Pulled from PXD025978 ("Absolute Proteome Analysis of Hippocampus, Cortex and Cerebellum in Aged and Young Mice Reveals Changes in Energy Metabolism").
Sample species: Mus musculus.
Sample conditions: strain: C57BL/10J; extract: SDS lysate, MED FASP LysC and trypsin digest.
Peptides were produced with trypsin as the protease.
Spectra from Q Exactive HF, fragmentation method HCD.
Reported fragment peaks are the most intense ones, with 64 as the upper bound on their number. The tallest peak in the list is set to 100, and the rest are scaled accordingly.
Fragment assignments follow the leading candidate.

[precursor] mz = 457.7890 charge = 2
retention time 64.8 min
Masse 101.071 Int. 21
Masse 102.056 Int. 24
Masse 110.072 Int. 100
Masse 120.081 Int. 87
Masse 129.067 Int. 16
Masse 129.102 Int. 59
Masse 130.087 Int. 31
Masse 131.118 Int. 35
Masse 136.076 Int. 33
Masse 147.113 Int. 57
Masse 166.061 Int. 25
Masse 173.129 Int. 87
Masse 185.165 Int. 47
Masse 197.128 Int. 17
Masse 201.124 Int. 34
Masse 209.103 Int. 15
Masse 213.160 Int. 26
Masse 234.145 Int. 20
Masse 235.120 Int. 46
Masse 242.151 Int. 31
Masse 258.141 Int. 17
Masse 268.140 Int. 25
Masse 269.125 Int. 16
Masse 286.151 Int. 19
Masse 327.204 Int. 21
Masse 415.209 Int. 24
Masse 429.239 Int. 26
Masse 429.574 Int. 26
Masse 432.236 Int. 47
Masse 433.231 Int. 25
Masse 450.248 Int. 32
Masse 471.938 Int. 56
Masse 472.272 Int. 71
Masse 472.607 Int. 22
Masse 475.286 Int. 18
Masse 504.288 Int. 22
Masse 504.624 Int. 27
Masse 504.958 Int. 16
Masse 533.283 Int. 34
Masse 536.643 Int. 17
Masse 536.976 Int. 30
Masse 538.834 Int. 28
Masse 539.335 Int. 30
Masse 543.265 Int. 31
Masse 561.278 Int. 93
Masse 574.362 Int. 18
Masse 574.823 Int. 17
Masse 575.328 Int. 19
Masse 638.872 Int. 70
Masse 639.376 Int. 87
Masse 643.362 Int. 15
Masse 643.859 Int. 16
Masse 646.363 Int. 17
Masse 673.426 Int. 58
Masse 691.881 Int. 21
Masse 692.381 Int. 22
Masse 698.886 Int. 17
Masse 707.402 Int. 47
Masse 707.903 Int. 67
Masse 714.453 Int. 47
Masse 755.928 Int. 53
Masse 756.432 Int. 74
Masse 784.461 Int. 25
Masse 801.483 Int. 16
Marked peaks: 101.07 immonium Q | 129.10 y1-H2O | 130.09 y1-NH3 | 147.11 y1 | 234.15 y2 | 242.15 b2 | 574.36 y5 | 673.43 y6 | 784.46 y7-NH3 | 801.48 y7
Peptide candidates: {"LQVNLLSK": "90%"}
Modifications: none; Elemental formula: C41H75N11O12; Monoisotopic mass: 913.5597 Da; Bonds covered: 5 of 7; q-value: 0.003; Species: Mus musculus; Residues the ladder does not order: N4-L6